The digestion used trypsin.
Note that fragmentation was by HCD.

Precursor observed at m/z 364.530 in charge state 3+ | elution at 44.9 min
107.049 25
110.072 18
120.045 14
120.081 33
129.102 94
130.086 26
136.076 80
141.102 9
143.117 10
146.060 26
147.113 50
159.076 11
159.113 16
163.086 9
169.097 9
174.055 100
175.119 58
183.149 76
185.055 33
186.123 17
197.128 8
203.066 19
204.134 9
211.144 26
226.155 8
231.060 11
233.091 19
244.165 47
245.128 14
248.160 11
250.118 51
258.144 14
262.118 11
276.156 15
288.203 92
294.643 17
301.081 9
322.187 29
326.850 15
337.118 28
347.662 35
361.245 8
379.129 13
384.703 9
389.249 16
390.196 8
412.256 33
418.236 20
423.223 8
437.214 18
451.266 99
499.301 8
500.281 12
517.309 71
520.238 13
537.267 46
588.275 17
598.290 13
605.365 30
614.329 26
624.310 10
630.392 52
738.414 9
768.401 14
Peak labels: y1 147.113, y2 248.160, y3 361.245, y5 605.365, b2 231.060, y1-H2O 129.102, y1-NH3 130.086, a2 203.066, F immonium 120.081
Likeliest peptide: DDAGKPFITK (90%)
Mods: none
Share of listed intensity explained: 16%
Cleavages seen: 5 of 9
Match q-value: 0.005
Residues the ladder does not order: A3-K5, P6-F7